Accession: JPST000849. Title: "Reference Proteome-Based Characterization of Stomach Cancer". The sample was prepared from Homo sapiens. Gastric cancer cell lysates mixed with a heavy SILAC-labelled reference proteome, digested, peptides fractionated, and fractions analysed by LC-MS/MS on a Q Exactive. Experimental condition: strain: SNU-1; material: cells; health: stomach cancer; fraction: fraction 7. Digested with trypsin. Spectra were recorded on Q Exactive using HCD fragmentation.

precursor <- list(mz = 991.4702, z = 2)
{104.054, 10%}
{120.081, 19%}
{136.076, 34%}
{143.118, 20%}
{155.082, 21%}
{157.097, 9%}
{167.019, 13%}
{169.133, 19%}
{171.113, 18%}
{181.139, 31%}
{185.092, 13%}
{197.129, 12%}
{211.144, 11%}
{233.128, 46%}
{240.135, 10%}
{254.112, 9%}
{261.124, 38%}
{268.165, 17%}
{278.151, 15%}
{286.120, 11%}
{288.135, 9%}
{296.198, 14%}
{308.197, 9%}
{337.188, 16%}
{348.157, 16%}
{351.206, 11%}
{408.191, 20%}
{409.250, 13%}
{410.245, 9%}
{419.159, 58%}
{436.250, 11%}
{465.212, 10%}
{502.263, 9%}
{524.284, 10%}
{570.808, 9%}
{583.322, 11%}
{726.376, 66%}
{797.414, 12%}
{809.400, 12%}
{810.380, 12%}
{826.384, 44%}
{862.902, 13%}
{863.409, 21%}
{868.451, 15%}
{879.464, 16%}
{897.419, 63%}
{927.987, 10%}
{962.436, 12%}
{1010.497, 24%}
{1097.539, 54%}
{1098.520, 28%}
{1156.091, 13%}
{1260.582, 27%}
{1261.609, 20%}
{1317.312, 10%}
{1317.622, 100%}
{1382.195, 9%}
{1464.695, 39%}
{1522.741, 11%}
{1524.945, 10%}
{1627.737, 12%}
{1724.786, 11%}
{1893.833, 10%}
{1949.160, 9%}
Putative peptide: GISPYFGYSIAGNMDLDR(+6) (0.90)
PTMs: a heavy SILAC label on R18; Formula: C82[13C]6H130N22O28S; Matched intensity: 58%; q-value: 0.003; From protein: Integrin alpha-6 (ITGA6, P23229); Residues: 466-483; Organism: Homo sapiens; Precursor neutral mass: 1980.926 Da
Marked peaks: 181.139 y1 +R(+6) | 409.250 y3 +LD | 524.284 y4 +D | 826.384 y7 +GNM | 897.419 y8 +A | 1010.497 y9 +I | 1097.539 y10 +S | 1260.582 y11 +Y | 1317.622 y12 +G | 1464.695 y13 +F | 1627.737 y14 +Y | 1724.786 y15 +P | 862.902 y15++ | 171.113 b2 +GI | 278.151 y2-H2O | 240.135 b3-H2O | 337.188 b4-H2O | 143.118 a2 | 157.097 int SP-CO | 185.092 int SP | 233.128 int PY-CO | 261.124 int PY | 348.157 int SPY | 408.191 int PYF | 465.212 int PYFG | 104.054 immonium M | 120.081 immonium F | 136.076 immonium Y | 863.409 y15++ 13C